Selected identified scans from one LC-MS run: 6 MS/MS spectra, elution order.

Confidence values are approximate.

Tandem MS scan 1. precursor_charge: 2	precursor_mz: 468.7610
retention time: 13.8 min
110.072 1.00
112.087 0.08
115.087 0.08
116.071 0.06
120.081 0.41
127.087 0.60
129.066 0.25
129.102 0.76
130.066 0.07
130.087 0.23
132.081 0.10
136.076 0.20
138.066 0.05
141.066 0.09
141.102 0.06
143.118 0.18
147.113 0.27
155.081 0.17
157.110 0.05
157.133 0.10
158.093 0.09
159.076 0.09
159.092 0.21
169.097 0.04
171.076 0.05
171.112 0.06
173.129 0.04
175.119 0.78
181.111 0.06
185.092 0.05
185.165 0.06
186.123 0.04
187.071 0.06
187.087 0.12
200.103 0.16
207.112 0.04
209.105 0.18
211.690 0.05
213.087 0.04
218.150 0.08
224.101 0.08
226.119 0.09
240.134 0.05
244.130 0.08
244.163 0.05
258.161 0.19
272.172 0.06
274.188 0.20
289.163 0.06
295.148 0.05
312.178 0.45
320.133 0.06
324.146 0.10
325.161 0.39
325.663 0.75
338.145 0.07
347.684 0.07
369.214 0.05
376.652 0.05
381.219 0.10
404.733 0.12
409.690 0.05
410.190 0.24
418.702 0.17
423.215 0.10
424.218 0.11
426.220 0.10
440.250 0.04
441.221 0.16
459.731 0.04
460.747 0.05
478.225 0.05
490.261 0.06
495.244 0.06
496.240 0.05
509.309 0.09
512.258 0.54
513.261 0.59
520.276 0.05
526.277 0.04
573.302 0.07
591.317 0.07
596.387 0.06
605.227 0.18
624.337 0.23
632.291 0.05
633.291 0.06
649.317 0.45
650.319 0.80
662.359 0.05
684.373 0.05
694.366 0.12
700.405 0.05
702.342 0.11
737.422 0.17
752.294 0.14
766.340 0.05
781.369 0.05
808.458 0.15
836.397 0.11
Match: GAALDKYAK [highly likely, 90%]
Modifications: none
Chemical formula: C42H69N11O13
Bond coverage: 8 of 8
Taxon: Homo sapiens
Termini: one end was not made by the enzyme
Explained peaks: 129.066 -> b2, 129.102 -> y1-H2O, 130.087 -> y1-NH3, 136.076 -> immonium Y, 147.113 -> y1, 200.103 -> b3, 218.150 -> y2, 369.214 -> y6^2+, 381.219 -> y3, 404.733 -> y7^2+, 440.250 -> y8^2+, 509.309 -> y4, 624.337 -> y5, 702.342 -> b7-NH3, 737.422 -> y6, 808.458 -> y7

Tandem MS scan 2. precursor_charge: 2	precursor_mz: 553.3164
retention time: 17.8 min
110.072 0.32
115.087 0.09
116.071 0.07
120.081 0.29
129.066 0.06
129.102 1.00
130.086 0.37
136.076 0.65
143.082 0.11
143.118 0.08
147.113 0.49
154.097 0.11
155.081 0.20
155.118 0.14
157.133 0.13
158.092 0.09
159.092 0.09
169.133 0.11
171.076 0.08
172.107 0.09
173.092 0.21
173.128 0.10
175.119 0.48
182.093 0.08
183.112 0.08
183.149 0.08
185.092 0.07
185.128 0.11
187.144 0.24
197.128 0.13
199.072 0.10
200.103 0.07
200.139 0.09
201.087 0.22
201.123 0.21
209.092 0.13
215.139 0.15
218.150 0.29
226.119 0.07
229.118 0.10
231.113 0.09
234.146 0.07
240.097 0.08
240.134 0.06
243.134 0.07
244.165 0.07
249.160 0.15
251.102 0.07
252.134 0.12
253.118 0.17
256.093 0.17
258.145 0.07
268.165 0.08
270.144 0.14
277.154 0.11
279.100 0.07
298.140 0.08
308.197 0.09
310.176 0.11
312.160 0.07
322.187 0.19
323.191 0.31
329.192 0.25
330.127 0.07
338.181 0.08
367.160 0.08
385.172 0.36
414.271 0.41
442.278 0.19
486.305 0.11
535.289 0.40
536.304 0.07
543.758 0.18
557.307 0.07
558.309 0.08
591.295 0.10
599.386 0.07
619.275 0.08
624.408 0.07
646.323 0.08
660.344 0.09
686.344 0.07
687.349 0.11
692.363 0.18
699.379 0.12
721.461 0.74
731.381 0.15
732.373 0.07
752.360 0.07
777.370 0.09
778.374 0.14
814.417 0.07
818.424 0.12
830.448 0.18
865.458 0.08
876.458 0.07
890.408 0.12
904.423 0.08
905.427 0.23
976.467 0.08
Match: [Delta:H(2)C(2)]-DKDPPIPVAK [highly likely, 85%]
Modifications: an acetaldehyde adduct on the N-terminus
Bond coverage: 6 of 9
Taxon: Homo sapiens
Explained peaks: 129.102 -> y1-H2O, 130.086 -> y1-NH3, 147.113 -> y1, 200.139 -> y2-H2O, 201.123 -> y2-NH3, 218.150 -> y2, 252.134 -> b2-H2O, 253.118 -> b2-NH3, 268.165 -> PVA internal, 270.144 -> b2, 308.197 -> PPI internal, 367.160 -> b3-H2O, 385.172 -> b3, 414.271 -> y4, 624.408 -> y6, 692.363 -> b6, 721.461 -> y7

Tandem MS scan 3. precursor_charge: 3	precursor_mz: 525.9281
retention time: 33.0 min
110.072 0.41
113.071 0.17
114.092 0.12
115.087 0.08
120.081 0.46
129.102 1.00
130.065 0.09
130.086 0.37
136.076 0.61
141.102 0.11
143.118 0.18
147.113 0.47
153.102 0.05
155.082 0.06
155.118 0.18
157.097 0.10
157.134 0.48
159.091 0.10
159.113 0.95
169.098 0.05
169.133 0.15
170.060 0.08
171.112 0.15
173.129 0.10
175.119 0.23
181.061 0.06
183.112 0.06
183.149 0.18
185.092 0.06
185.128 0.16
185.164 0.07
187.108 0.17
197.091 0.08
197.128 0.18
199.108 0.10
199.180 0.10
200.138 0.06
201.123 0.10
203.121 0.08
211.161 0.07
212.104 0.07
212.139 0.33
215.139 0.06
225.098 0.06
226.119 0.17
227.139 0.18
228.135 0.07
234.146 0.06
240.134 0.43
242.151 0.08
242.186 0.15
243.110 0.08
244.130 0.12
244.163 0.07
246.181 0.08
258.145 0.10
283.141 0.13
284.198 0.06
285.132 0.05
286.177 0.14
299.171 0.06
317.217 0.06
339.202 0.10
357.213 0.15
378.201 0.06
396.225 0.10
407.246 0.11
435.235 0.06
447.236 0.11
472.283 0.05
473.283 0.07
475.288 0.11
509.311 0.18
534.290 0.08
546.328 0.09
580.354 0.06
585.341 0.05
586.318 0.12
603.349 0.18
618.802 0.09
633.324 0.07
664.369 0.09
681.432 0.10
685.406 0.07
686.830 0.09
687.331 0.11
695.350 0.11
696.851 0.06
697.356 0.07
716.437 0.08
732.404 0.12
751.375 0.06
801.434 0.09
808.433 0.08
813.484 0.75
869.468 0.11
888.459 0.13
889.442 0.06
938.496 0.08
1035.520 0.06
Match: SVQNMFHWTQAVK [almost certain, 99%]
Modifications: none
Chemical formula: C71H106N20O19S
Bond coverage: 7 of 12
Taxon: Homo sapiens
Termini: one end was not made by the enzyme
Explained peaks: 110.072 -> immonium H, 120.081 -> immonium F, 129.102 -> y1-H2O, 130.086 -> y1-NH3, 147.113 -> y1, 159.091 -> immonium W, 159.113 -> y3^2+, 169.098 -> b2-H2O, 187.108 -> b2, 246.181 -> y2, 299.171 -> QAV internal, 317.217 -> y3, 435.235 -> y7^2+, 546.328 -> y5, 686.830 -> y11-NH3^2+, 687.331 -> y11-NH3^2+ isotope, 732.404 -> y6, 869.468 -> y7

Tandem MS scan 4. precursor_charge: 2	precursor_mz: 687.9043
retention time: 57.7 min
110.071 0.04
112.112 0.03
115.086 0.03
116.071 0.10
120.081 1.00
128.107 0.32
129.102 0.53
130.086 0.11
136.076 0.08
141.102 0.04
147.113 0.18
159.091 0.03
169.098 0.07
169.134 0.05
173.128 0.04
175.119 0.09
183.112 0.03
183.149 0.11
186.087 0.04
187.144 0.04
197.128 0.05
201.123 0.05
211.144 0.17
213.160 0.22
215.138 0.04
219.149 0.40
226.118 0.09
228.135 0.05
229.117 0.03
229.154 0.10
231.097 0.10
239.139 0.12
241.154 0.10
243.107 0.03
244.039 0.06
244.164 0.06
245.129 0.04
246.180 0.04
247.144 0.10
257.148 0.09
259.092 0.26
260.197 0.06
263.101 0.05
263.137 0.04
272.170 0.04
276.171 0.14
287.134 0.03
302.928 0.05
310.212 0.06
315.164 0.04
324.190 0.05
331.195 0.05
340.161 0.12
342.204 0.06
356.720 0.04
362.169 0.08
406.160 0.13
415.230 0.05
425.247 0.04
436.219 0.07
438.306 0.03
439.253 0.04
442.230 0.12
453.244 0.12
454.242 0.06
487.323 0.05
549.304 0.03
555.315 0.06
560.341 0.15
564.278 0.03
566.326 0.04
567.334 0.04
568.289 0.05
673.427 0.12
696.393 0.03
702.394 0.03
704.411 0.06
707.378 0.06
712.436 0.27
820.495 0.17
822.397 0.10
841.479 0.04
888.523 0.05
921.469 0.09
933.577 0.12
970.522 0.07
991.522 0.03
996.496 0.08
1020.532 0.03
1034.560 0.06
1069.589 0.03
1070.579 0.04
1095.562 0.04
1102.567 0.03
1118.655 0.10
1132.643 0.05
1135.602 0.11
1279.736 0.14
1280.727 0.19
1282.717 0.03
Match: [Acetyl]-LTGQLFLGGSIVK [highly likely, 90%]
Modifications: acetylation on the N-terminus
Chemical formula: C64H107N15O18
Bond coverage: 7 of 12
Taxon: Homo sapiens
Explained peaks: 120.081 -> immonium F, 128.107 -> a1, 129.102 -> y1-H2O, 130.086 -> y1-NH3, 147.113 -> y1, 228.135 -> LGG internal, 229.154 -> a2, 239.139 -> b2-H2O, 246.180 -> y2, 257.148 -> b2, 287.134 -> TGQ internal, 442.230 -> b4, 555.315 -> b5, 560.341 -> y6, 673.427 -> y7, 702.394 -> b6, 820.495 -> y8, 933.577 -> y9, 1118.655 -> y11

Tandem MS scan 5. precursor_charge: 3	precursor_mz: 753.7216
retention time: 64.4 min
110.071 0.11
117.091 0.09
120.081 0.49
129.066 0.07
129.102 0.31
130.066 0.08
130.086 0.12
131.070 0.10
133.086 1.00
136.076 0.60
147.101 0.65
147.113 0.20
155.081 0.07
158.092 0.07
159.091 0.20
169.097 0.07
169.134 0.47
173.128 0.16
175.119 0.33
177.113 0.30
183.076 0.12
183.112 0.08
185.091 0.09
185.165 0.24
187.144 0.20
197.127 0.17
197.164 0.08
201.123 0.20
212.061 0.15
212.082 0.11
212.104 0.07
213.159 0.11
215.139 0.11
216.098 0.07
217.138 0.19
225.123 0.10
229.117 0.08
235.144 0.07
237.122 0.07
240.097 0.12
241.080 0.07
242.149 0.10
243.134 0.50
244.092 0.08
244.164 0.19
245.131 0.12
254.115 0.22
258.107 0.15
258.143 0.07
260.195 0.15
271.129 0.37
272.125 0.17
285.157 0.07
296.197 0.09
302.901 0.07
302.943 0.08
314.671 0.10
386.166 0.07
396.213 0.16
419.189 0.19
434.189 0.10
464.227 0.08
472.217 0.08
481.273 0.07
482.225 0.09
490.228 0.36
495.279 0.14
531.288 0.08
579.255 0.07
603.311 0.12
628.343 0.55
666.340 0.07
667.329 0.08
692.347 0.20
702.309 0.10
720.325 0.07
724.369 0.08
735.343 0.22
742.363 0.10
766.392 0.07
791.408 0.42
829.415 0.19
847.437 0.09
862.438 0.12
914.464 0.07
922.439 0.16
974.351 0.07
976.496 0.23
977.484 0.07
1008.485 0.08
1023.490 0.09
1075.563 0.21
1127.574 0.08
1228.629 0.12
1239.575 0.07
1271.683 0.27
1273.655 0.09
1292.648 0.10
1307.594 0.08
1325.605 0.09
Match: [Acetyl]-ASAFALQEQPVVNAVIDDTTK [highly likely, 90%]
Modifications: acetylation on the N-terminus
Chemical formula: C99H159N25O35
Bond coverage: 13 of 20
Taxon: Homo sapiens
Explained peaks: 120.081 -> immonium F, 129.102 -> y1-H2O, 130.086 -> y1-NH3, 147.113 -> y1, 183.076 -> b2-H2O, 254.115 -> b3-H2O, 272.125 -> b3, 285.157 -> VNA internal, 296.197 -> PVV internal, 386.166 -> QEQ internal, 396.213 -> y7^2+, 419.189 -> b4, 464.227 -> y4, 472.217 -> b5-H2O, 481.273 -> PVVNA internal, 490.228 -> b5, 579.255 -> y5, 603.311 -> b6, 692.347 -> y6, 791.408 -> y7, 862.438 -> y8, 976.496 -> y9, 1075.563 -> y10, 1271.683 -> y12

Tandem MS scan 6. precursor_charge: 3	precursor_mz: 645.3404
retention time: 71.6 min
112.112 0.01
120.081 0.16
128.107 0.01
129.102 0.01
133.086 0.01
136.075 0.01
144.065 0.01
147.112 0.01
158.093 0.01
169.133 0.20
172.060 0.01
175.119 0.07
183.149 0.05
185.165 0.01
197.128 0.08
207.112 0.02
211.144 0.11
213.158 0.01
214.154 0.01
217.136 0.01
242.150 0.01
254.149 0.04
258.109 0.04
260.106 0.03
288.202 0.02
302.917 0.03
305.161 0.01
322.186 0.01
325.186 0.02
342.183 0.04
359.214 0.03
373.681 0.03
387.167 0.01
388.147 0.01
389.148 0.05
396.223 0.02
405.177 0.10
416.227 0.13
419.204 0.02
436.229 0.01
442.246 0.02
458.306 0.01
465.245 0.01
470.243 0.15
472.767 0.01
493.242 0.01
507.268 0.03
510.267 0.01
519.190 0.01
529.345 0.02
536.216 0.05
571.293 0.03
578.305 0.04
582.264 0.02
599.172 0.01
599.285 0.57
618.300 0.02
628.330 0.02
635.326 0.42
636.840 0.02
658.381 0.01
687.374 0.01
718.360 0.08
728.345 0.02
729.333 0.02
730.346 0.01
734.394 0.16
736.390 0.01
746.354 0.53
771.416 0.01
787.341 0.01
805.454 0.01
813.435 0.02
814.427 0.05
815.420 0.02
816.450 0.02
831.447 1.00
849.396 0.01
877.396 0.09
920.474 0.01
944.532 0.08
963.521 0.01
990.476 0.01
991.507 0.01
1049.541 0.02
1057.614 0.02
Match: [Delta:H(2)C(2)]-LAMQEFMILPVGAANFR [highly likely, 90%]
Modifications: an acetaldehyde adduct on the N-terminus
Bond coverage: 15 of 16
Taxon: Homo sapiens
Explained peaks: 112.112 -> a1, 120.081 -> immonium F, 158.093 -> y1-NH3, 169.133 -> PV-CO internal, 175.119 -> y1, 183.149 -> a2, 197.128 -> PV internal, 211.144 -> b2, 254.149 -> PVG internal, 258.109 -> QE internal, 260.106 -> MQ internal, 305.161 -> y2-NH3, 322.186 -> y2, 325.186 -> PVGA internal, 342.183 -> b3, 387.167 -> QEF-H2O internal, 389.148 -> MQE internal, 396.223 -> PVGAA internal, 405.177 -> QEF internal, 416.227 -> y8^2+, 419.204 -> y3-NH3, 436.229 -> y3, 442.246 -> a4, 470.243 -> b4, 472.767 -> y9^2+, 507.268 -> y4, 510.267 -> PVGAAN internal, 536.216 -> MQEF internal, 571.293 -> a5, 578.305 -> y5, 582.264 -> b5-NH3, 599.285 -> b5, 618.300 -> y6-NH3, 635.326 -> y6, 718.360 -> a6, 728.345 -> b6-H2O, 729.333 -> b6-NH3, 734.394 -> y7, 746.354 -> b6, 814.427 -> y8-NH3, 831.447 -> y8, 849.396 -> a7, 877.396 -> b7, 944.532 -> y9, 990.476 -> b8, 1057.614 -> y10

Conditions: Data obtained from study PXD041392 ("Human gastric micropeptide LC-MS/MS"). Sample source (organism): Homo sapiens. Sample details: extract: 3-10 kDa ultrafiltration fraction. Proteins were cut into peptides with trypsin. Run on Orbitrap Fusion Lumos, fragmented with HCD.